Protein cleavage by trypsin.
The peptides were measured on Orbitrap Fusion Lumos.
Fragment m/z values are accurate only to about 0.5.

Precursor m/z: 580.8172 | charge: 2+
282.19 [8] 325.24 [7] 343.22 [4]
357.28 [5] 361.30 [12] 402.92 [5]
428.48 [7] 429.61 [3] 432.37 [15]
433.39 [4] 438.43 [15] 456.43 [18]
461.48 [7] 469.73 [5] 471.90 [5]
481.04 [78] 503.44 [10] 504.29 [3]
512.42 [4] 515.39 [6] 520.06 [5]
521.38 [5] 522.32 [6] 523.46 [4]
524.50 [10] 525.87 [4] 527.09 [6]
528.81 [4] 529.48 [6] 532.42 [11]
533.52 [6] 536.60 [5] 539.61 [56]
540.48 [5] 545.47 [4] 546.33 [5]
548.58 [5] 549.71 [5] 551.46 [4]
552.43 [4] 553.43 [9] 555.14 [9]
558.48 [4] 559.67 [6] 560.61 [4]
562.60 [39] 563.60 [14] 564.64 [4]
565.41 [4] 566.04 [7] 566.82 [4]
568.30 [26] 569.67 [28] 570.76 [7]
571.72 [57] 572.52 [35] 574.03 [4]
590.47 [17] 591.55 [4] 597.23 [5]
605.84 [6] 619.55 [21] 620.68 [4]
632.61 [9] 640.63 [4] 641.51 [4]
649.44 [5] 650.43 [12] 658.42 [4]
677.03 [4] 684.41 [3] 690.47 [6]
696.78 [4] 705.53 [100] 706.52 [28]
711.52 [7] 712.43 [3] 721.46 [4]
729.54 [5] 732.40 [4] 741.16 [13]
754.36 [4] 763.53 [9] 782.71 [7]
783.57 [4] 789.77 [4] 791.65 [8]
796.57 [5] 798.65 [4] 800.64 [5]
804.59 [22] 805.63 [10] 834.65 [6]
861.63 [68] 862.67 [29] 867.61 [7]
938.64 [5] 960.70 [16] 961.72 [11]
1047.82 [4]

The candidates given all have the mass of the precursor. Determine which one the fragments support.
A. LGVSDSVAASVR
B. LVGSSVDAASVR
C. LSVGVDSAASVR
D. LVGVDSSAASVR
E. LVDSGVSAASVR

Candidate C. Per candidate, the matched b and y ions number 13 for A, 11 for B, 18 for C, 11 for D and 11 for E.

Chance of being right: 0.99
Fragment assignments: y(3) 361.30, y(4) 432.37, y(5) 503.44, y(6) 590.47, y(7) 705.53, y(8) 804.59, y(9) 861.63, y(10) 960.70, y(10)(2+) 481.04, y(11)(2+) 524.50, b(4) 357.28, b(5) 456.43, b(7) 658.42, b(8) 729.54, b(9) 800.64, b(5)-18 438.43, b(6)-18 553.43, b(8)-18 711.52, a(5) 428.48, precursor-18(2+) 571.72, y(4) M+1 433.39, y(5) M+1 504.29, y(6) M+1 591.55, y(7) M+1 706.52, b(8)-18 M+1 712.43, y(8) M+1 805.63, y(9) M+1 862.67, y(10) M+1 961.72